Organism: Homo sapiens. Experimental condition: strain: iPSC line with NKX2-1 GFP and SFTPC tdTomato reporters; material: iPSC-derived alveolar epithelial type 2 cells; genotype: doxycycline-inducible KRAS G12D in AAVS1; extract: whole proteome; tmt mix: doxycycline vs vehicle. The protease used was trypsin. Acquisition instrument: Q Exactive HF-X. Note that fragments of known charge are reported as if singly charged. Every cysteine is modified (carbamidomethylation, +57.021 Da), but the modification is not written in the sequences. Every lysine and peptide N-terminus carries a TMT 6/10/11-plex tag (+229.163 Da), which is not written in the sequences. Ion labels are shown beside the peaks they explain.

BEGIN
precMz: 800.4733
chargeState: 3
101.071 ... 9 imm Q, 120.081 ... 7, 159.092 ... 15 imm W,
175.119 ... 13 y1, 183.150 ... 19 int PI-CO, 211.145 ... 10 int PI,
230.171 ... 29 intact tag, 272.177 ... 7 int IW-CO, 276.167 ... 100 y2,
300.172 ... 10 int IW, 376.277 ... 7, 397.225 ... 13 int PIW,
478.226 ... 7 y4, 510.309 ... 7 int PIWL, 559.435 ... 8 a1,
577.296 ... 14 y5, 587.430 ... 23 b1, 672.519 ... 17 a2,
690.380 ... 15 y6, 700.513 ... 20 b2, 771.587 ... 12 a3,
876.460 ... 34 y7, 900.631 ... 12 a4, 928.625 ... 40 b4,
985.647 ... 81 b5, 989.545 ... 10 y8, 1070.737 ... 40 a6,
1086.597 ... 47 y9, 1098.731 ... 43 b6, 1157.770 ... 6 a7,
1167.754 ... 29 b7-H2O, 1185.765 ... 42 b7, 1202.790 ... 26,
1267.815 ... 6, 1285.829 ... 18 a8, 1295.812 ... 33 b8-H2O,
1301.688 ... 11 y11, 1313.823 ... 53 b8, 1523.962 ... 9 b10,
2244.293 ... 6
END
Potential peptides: {"KIVEGISQPIWLVSDTR": "99%"}
PTMs: only the fixed ones; Elemental formula: C104[13C]8H185N25[15N]2O30; Calculated monoisotopic mass: 2398.3990 Da; Precursor mass error: -0.4 ppm; Bonds covered: 14 of 16; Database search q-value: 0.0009; Observed mass: 2398.398 Da; Order not fixed by the main ion series: V3-E4, S14-D15